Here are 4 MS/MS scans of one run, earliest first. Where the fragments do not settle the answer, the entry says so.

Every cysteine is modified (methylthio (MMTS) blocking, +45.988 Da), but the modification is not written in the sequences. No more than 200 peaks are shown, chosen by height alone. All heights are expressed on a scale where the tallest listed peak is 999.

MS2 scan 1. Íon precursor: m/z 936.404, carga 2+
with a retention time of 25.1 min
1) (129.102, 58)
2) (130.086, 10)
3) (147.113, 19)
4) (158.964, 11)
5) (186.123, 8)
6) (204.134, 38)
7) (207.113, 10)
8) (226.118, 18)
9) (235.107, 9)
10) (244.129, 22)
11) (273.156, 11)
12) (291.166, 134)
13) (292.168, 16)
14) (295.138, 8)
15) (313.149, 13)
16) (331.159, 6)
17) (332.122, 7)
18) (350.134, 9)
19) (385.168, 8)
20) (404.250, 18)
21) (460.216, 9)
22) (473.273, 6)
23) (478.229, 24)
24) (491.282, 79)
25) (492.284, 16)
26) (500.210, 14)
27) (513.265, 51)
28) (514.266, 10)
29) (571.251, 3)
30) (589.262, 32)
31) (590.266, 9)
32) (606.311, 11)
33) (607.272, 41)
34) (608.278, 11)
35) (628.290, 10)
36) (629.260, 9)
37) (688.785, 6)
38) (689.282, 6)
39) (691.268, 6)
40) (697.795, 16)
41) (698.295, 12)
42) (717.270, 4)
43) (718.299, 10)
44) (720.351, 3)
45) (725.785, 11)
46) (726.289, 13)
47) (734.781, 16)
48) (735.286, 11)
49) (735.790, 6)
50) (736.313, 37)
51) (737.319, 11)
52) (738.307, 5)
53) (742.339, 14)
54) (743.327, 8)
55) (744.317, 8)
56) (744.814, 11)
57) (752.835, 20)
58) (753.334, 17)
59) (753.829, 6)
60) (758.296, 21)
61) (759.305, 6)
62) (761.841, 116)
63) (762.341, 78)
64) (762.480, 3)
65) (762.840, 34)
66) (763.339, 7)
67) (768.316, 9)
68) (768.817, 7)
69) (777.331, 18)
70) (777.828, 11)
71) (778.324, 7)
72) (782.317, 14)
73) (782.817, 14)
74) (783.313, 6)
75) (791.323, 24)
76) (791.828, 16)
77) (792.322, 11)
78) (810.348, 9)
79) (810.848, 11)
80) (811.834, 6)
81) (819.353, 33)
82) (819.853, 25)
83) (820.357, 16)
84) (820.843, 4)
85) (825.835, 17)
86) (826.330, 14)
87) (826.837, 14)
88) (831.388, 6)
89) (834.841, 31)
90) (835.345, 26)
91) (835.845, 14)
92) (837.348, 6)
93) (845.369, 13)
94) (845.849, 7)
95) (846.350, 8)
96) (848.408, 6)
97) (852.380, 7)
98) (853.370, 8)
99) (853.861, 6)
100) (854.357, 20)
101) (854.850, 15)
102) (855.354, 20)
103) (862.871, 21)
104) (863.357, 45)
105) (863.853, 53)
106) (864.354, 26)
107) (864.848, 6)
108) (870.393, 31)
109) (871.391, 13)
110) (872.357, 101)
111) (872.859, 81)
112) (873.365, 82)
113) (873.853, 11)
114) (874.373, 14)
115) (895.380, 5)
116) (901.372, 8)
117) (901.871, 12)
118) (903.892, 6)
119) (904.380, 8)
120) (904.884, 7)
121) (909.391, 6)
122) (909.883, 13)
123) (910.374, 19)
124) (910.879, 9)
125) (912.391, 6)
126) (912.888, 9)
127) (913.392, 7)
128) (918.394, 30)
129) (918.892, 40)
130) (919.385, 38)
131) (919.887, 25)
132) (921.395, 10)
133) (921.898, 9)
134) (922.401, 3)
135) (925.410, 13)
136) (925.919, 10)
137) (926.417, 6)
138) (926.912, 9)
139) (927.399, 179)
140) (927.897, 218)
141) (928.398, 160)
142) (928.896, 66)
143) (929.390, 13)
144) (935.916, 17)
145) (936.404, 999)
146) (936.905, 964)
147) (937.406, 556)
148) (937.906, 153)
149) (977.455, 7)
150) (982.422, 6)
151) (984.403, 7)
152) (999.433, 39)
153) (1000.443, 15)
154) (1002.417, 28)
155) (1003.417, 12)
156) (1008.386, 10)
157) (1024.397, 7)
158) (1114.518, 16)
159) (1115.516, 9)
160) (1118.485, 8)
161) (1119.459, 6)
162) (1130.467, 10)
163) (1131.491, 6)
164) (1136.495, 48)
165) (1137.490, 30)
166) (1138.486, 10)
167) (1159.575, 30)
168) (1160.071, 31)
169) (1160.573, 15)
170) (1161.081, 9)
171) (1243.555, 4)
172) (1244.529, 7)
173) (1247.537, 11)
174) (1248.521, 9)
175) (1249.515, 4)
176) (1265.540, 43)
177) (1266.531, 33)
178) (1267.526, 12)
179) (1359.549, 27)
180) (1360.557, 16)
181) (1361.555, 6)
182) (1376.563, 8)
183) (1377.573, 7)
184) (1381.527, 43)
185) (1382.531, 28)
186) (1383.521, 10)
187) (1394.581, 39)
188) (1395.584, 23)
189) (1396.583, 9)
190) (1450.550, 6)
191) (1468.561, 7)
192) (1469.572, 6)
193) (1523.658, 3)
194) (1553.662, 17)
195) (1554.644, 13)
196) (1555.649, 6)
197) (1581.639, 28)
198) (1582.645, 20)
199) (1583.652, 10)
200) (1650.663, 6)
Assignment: FSDKEEHEQNDSISGK plus a sodium ion in place of a proton (+21.982 Da), site not determined
Confidence: highly likely
Other contenders: n/a
Interpreted peaks:
y1-H2O 129.102
y1-NH3 130.086
y1 147.113
y2-H2O 186.123
y2 204.134
a2 207.113
b2 235.107
internal DK 244.129
y3-H2O 273.156
y3 291.166
y3 iso1 292.168
internal SDK-H2O 313.149
internal SDK 331.159
b3-H2O 332.122
b3 350.134
y4 404.250
b4-H2O 460.216
y5-H2O 473.273
b4 478.229
y5 491.282
y5 iso1 492.284
b5-H2O 589.262
b5-H2O iso1 590.266
b5 607.272
b5 iso1 608.278
y6 628.290
y12-H2O²⁺ 688.785
y12-NH3²⁺ 689.282
b11²⁺ 691.268
y12²⁺ 697.795
y12²⁺ iso1 698.295
b6-H2O 718.299
b12²⁺ 734.781
b12²⁺ iso1 735.286
b12²⁺ iso2 735.790
b6 736.313
b6 iso1 737.319
y7 742.339
y13-H2O²⁺ 752.835
y13-H2O²⁺ iso1 753.334
y13-H2O²⁺ iso2 753.829
y13²⁺ 761.841
y13²⁺ iso1 762.341
y13²⁺ iso2 762.840
y13²⁺ iso3 763.339
b13-H2O²⁺ 782.317
b13-H2O²⁺ iso1 782.817
b13-H2O²⁺ iso2 783.313
b13²⁺ 791.323
b13²⁺ iso1 791.828
y14-H2O²⁺ 810.348
y14-NH3²⁺ 810.848
y14²⁺ 819.353
y14²⁺ iso1 819.853
y14²⁺ iso2 820.357
b14-H2O²⁺ 825.835
b14-H2O²⁺ iso1 826.330
b14-H2O²⁺ iso2 826.837
b14²⁺ 834.841
b14²⁺ iso1 835.345
b14²⁺ iso2 835.845
y8-H2O 852.380
y8-NH3 853.370
y15-H2O²⁺ 853.861
y15²⁺ 862.871
b15²⁺ 863.357
b15²⁺ iso1 863.853
b15²⁺ iso2 864.354
y8 870.393
y8 iso1 871.391
prec-H2O²⁺ 927.399
prec-H2O²⁺ iso1 927.897
prec-H2O²⁺ iso2 928.398
prec-H2O²⁺ iso3 928.896
prec²⁺ 936.404
prec²⁺ iso1 936.905
prec²⁺ iso2 937.406
prec²⁺ iso3 937.906
b8-H2O 984.403
y9 999.433
y9 iso1 1000.443
b8 1002.417
b8 iso1 1003.417
y10-H2O 1118.485
y10-NH3 1119.459
b9 1130.467
y10 1136.495
y10 iso1 1137.490
y10 iso2 1138.486
b10 1244.529
y11-H2O 1247.537
y11-NH3 1248.521
y11-NH3 iso1 1249.515
y11 1265.540
y12-H2O 1376.563
y12-H2O iso1 1377.573
b11 1381.527
b11 iso1 1382.531
y12 1394.581
y12 iso1 1395.584
y12 iso2 1396.583
b12-H2O 1450.550
b12 1468.561
b12 iso1 1469.572
b13 1581.639
b13 iso1 1582.645
b13 iso2 1583.652
b14-H2O 1650.663

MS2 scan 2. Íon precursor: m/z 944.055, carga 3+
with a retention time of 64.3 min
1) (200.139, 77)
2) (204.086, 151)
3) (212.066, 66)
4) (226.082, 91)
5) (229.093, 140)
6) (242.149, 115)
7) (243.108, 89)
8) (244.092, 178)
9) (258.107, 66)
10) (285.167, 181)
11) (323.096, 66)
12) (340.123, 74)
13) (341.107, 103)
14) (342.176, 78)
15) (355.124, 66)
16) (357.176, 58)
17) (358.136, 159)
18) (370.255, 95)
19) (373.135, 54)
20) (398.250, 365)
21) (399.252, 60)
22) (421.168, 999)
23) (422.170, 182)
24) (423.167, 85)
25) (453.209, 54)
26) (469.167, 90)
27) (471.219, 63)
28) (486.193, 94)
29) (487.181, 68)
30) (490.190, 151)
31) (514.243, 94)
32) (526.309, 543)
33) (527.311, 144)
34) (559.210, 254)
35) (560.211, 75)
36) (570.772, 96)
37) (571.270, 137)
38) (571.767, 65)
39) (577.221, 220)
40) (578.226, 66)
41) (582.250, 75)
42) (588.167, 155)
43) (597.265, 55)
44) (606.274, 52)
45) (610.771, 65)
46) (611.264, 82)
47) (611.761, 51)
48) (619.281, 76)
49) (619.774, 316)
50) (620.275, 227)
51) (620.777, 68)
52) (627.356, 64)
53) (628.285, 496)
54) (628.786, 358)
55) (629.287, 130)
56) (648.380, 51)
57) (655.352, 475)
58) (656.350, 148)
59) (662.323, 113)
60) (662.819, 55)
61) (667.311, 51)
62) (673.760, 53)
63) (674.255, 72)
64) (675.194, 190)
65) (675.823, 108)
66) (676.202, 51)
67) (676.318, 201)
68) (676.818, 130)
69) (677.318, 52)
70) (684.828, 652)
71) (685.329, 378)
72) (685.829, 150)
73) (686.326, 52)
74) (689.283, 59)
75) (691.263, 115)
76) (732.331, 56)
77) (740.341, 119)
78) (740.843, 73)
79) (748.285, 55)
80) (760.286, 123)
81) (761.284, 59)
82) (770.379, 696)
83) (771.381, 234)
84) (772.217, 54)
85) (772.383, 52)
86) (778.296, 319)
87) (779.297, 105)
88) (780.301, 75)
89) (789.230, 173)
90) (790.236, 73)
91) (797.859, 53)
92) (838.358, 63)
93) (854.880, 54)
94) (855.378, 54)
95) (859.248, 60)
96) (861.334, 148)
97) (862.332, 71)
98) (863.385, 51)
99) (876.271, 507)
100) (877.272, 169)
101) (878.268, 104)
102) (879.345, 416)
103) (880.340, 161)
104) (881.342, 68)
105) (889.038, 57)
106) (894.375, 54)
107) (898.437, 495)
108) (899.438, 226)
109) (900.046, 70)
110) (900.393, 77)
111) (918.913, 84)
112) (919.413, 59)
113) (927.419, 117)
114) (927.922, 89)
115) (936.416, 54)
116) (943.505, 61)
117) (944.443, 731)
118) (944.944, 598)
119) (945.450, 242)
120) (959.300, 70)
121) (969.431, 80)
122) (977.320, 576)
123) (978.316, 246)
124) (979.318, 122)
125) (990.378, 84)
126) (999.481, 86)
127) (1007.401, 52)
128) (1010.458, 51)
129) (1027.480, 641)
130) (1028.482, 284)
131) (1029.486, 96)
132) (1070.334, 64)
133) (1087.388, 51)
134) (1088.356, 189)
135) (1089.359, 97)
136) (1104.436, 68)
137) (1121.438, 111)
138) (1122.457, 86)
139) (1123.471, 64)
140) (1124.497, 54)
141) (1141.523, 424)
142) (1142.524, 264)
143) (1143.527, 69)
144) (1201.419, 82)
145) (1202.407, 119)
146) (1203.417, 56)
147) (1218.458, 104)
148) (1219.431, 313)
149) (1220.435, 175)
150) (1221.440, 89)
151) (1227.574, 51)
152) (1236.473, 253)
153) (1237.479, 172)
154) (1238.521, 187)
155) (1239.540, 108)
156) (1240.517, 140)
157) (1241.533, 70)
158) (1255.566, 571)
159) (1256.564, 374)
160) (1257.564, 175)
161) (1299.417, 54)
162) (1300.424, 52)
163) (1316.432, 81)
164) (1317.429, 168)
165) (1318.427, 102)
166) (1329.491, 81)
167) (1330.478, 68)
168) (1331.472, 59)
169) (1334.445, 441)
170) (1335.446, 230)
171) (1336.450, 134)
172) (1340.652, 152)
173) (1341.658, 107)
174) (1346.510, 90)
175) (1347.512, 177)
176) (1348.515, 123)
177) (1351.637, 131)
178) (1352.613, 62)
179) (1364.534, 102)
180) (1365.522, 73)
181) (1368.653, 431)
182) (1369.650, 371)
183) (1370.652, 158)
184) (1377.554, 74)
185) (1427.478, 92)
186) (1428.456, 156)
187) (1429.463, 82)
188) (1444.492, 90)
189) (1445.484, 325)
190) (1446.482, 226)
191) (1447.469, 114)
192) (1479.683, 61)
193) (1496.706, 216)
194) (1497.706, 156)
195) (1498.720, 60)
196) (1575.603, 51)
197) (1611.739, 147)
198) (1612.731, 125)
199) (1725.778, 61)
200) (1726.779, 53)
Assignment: RQLQEDQENNLQDNQTSNSS(ph)PCR
Confidence: almost certain
Other contenders: n/a
Mods: phosphorylation on S20; Explained intensity: 76%; Bond coverage: 18 of 22; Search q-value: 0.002; Order taken from the database: R1-Q2, S17-N18, P21-R23
Interpreted peaks:
internal NN 229.093
internal QL 242.149
internal NQ 243.108
internal DQ 244.092
internal QE 258.107
b2 285.167
internal ENN-H2O 340.123
internal NNL 342.176
internal QED-H2O 355.124
internal LQD 357.176
internal ENN 358.136
a3 370.255
internal QED 373.135
b3 398.250
b3 iso1 399.252
y3 421.168
y3 iso1 422.170
internal ENNL 471.219
internal QENN 486.193
internal DQEN 487.181
y4-H3PO4 490.190
b8²⁺ 514.243
b4 526.309
b4 iso1 527.311
b9²⁺ 571.270
b9²⁺ iso1 571.767
y5-H3PO4 577.221
y5-H3PO4 iso1 578.226
y4 588.167
b10-H2O²⁺ 619.281
b10-NH3²⁺ 619.774
b10-NH3²⁺ iso1 620.275
b10-NH3²⁺ iso2 620.777
a5 627.356
b10²⁺ 628.285
b10²⁺ iso1 628.786
b10²⁺ iso2 629.287
b5 655.352
b5 iso1 656.350
y5 675.194
b11-H2O²⁺ 675.823
y5 iso1 676.202
b11-NH3²⁺ 676.318
b11-NH3²⁺ iso1 676.818
b11-NH3²⁺ iso2 677.318
b11²⁺ 684.828
b11²⁺ iso1 685.329
b11²⁺ iso2 685.829
b11²⁺ iso3 686.326
y6-H3PO4 691.263
b12-NH3²⁺ 740.341
b12-NH3²⁺ iso1 740.843
b6 770.379
b6 iso1 771.381
y6-NH3 772.217
b6 iso2 772.383
y7-H3PO4 778.296
y7-H3PO4 iso1 779.297
y7-H3PO4 iso2 780.301
b13-NH3²⁺ 797.859
b14-NH3²⁺ 854.880
b14-NH3²⁺ iso1 855.378
y7-NH3 859.248
b14²⁺ 863.385
y7 876.271
y7 iso1 877.272
y7 iso2 878.268
y8-H3PO4 879.345
y8-H3PO4 iso1 880.340
y8-H3PO4 iso2 881.342
b7 898.437
b7 iso1 899.438
b15-NH3²⁺ 918.913
b15-NH3²⁺ iso1 919.413
b15²⁺ 927.419
b15²⁺ iso1 927.922
b16-NH3²⁺ 969.431
y8 977.320
y8 iso1 978.316
y8 iso2 979.318
a8 999.481
y9-H3PO4 1007.401
b8-NH3 1010.458
b8 1027.480
b8 iso1 1028.482
b8 iso2 1029.486
y9-NH3 1088.356
y9-NH3 iso1 1089.359
y10-H3PO4 1121.438
b9-NH3 1124.497
b9 1141.523
b9 iso1 1142.524
b9 iso2 1143.527
y10-H2O 1201.419
y10 1219.431
y10 iso1 1220.435
y10 iso2 1221.440
a10 1227.574
y11-H3PO4 1236.473
y11-H3PO4 iso1 1237.479
b10 1255.566
b10 iso1 1256.564
b10 iso2 1257.564
y11-H2O 1316.432
y11-NH3 1317.429
y11-NH3 iso1 1318.427
y11 1334.445
y11 iso1 1335.446
y11 iso2 1336.450
a11 1340.652
a11 iso1 1341.658
y12-H3PO4 1364.534
b11 1368.653
b11 iso1 1369.650
b11 iso2 1370.652
y12-H2O 1444.492
y12-NH3 1445.484
y12-NH3 iso1 1446.482
b12-NH3 1479.683
b12 1496.706
b12 iso1 1497.706
b12 iso2 1498.720
y13 1575.603
b13 1611.739
b13 iso1 1612.731
b14 1725.778
b14 iso1 1726.779

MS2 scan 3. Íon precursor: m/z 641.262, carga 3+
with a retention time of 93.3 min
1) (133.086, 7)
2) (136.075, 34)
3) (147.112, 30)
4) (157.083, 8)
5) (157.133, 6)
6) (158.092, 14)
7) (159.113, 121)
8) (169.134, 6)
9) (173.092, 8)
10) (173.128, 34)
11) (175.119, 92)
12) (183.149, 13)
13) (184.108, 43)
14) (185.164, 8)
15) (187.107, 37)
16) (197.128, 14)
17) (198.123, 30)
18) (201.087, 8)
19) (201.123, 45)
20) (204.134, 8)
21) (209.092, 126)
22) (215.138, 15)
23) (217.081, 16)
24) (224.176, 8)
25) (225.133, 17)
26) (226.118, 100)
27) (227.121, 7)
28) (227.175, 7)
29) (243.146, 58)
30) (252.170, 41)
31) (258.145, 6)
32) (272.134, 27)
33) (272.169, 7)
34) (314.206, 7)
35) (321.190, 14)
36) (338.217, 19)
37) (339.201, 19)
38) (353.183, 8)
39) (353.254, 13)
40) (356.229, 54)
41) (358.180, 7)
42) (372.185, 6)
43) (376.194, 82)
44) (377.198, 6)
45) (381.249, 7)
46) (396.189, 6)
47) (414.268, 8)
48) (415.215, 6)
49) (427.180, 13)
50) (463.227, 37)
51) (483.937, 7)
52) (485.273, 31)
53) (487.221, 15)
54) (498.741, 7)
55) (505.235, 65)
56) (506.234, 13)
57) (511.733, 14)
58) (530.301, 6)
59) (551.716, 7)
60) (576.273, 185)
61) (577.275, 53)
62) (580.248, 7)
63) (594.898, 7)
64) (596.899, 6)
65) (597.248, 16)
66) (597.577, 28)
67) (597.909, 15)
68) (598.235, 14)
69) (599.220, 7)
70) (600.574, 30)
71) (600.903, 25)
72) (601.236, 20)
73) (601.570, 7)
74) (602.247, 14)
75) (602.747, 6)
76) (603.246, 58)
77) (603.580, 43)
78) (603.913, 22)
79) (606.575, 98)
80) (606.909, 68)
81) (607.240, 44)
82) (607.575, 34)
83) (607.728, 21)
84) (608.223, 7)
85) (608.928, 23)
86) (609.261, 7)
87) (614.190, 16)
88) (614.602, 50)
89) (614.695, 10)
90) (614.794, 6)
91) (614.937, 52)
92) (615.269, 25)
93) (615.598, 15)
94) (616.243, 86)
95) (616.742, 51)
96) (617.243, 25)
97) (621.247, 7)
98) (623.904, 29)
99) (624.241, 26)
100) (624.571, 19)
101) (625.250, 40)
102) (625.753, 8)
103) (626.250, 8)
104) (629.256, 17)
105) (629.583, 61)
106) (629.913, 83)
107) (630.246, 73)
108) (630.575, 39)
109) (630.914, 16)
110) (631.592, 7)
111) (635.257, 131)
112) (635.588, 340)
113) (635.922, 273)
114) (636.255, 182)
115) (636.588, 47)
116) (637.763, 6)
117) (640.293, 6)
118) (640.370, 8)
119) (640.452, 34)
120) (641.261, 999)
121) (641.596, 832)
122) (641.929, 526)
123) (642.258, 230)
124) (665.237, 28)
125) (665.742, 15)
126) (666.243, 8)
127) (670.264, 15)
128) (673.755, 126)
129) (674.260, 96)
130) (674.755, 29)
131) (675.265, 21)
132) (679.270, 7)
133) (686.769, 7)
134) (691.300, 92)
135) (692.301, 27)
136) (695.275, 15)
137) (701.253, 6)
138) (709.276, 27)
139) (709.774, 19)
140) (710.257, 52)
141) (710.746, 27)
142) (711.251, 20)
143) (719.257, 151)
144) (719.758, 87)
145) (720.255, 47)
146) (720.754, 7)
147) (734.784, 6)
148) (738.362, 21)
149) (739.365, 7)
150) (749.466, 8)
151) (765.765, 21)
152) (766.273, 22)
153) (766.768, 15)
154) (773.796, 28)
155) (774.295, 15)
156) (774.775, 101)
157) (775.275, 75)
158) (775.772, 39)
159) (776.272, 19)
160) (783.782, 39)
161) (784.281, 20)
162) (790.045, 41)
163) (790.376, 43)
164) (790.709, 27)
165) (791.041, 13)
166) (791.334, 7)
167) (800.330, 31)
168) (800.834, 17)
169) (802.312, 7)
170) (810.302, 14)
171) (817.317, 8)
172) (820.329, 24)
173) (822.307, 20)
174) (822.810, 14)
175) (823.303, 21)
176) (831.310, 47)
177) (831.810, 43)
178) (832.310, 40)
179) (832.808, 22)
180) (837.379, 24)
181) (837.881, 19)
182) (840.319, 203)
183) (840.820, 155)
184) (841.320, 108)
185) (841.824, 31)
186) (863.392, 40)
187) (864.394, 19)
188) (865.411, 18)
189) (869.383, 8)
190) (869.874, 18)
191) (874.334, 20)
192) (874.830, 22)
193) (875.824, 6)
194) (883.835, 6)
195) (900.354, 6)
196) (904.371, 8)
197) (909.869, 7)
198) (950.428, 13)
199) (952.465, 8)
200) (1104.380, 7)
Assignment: no peptide assigned

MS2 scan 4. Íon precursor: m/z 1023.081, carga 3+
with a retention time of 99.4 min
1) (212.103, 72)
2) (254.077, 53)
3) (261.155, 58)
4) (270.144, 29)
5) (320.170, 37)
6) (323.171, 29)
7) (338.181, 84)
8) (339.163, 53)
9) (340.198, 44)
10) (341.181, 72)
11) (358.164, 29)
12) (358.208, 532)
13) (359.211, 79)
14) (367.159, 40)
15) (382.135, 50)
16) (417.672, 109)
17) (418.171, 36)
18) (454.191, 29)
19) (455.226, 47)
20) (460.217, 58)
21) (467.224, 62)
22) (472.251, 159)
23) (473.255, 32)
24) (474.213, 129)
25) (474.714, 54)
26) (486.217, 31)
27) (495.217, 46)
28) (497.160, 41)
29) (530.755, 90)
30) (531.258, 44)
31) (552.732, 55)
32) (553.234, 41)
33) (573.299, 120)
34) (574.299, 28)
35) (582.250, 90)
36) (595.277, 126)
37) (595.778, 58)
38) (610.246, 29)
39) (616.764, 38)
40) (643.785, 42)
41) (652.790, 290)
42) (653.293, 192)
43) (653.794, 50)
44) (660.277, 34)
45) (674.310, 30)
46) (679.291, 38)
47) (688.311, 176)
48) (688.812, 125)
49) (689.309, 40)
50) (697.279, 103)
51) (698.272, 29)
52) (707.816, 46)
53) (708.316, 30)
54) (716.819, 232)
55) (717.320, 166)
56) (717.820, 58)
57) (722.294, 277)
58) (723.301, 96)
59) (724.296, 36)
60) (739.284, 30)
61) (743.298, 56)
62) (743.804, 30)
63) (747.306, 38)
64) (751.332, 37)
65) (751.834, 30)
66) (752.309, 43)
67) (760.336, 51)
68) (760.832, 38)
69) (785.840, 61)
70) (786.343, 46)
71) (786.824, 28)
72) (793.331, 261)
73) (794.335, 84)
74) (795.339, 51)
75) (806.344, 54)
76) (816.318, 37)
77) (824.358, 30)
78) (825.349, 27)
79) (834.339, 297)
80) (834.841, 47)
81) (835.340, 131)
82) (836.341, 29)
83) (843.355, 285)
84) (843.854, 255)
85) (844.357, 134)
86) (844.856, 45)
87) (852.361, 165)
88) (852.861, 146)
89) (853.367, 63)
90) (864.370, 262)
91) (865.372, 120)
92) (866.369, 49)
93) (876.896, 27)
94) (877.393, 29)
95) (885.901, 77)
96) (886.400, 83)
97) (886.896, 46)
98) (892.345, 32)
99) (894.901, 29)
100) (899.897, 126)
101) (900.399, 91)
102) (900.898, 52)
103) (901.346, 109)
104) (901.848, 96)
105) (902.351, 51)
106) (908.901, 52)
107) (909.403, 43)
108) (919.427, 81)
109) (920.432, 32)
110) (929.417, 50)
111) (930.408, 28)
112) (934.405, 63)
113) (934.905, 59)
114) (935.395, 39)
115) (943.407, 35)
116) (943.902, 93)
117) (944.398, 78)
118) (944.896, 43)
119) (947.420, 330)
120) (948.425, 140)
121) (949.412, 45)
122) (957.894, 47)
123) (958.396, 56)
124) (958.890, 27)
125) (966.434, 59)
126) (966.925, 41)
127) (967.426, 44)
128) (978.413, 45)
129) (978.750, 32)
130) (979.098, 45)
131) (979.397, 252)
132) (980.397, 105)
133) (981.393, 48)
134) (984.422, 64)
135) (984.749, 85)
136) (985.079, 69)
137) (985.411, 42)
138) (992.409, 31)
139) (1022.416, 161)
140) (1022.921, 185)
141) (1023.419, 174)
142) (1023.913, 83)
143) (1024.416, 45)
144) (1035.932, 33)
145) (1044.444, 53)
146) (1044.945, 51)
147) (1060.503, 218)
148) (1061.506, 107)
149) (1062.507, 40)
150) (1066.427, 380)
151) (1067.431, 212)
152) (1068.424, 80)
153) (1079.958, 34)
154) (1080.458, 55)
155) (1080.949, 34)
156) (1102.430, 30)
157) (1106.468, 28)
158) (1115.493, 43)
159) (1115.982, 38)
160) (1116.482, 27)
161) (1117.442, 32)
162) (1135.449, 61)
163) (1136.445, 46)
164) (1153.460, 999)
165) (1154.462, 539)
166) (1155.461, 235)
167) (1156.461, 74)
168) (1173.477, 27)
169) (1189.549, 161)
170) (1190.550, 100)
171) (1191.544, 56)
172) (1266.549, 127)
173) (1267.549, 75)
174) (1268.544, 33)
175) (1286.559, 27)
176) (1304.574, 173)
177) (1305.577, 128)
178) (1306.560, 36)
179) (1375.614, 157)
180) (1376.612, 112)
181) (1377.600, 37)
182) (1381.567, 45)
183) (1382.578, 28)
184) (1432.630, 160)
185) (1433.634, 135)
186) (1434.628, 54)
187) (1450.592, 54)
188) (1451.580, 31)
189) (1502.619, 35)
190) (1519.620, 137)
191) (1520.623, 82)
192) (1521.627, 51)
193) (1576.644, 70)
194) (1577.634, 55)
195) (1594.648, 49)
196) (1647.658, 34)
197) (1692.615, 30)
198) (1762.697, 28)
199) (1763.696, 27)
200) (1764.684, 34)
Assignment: LSHEDDHILEDAGSS(ph)DISSDAACTNPNK
Confidence: more likely than not
Other contenders: LSHEDDHILEDAGS(ph)SDISSDAACTNPNK (less likely)
Interpreted peaks for the first candidate:
internal NP 212.103
y2 261.155
b3-H2O 320.170
b3 338.181
y3-H2O 340.198
y3-NH3 341.181
y3 358.208
y3 iso1 359.211
internal HED 382.135
b7²⁺ 417.672
b7²⁺ iso1 418.171
y4-NH3 455.226
b4 467.224
y4 472.251
y4 iso1 473.255
b8²⁺ 474.213
b8²⁺ iso1 474.714
internal HEDD 497.160
b9²⁺ 530.755
b9²⁺ iso1 531.258
y5 573.299
y5 iso1 574.299
b5 582.250
b10²⁺ 595.277
b10²⁺ iso1 595.778
b11-H2O²⁺ 643.785
b11²⁺ 652.790
b11²⁺ iso1 653.293
b11²⁺ iso2 653.794
b12²⁺ 688.311
b12²⁺ iso1 688.812
b12²⁺ iso2 689.309
b6 697.279
b13-H2O²⁺ 707.816
b13-H2O²⁺ iso1 708.316
b13²⁺ 716.819
b13²⁺ iso1 717.320
b13²⁺ iso2 717.820
y6 722.294
y6 iso1 723.301
b14-H2O²⁺ 751.332
b14-H2O²⁺ iso1 751.834
b14²⁺ 760.336
b14²⁺ iso1 760.832
y7 793.331
y7 iso1 794.335
y7 iso2 795.339
a7 806.344
b7-H2O 816.318
b7 834.339
b7 iso1 835.340
b7 iso2 836.341
b16-H3PO4²⁺ 852.361
b16-H3PO4²⁺ iso1 852.861
b16-H3PO4²⁺ iso2 853.367
y8 864.370
y8 iso1 865.372
y8 iso2 866.369
b16-H2O²⁺ 892.345
b16²⁺ 901.346
b16²⁺ iso1 901.848
b16²⁺ iso2 902.351
b17-H3PO4²⁺ 908.901
b17-H3PO4²⁺ iso1 909.403
a8 919.427
a8 iso1 920.432
b8-H2O 929.417
b8 947.420
b8 iso1 948.425
b17²⁺ 957.894
b17²⁺ iso1 958.396
b17²⁺ iso2 958.890
y9 979.397
y9 iso1 980.397
y9 iso2 981.393
b18-H2O²⁺ 992.409
b9 1060.503
b9 iso1 1061.506
b9 iso2 1062.507
y10 1066.427
y10 iso1 1067.431
b20²⁺ 1102.430
y21²⁺ 1117.442
y11-H2O 1135.449
y11-H2O iso1 1136.445
y11 1153.460
y11 iso1 1154.462
y11 iso2 1155.461
y11 iso3 1156.461
b22²⁺ 1173.477
b10 1189.549
b10 iso1 1190.550
b10 iso2 1191.544
y12 1266.549
y12 iso1 1267.549
y12 iso2 1268.544
b11-H2O 1286.559
b11 1304.574
b11 iso1 1305.577
b12 1375.614
b12 iso1 1376.612
y13 1381.567
y13 iso1 1382.578
b13 1432.630
b13 iso1 1433.634
b13 iso2 1434.628
y14-H3PO4 1450.592
y16-H3PO4 1594.648
y16 1692.615

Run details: Species: Homo sapiens. The study identifies PHF3 as a reader of the phosphorylated RNA polymerase II C-terminal domain and a regulator of transcription and mRNA stability. This dataset maps the PHF3 interactome: FLAG-tagged PHF3 was transiently expressed in HEK293T cells and immunoprecipitated with anti-FLAG beads, with empty-vector immunoprecipitations as controls, across several independent experiments. Sample conditions: strain: HEK293T; material: cells (anti-FLAG immunoprecipitate); time: 48 h after transfection. Digestion protease: trypsin. Spectra from Q Exactive, fragmentation method HCD.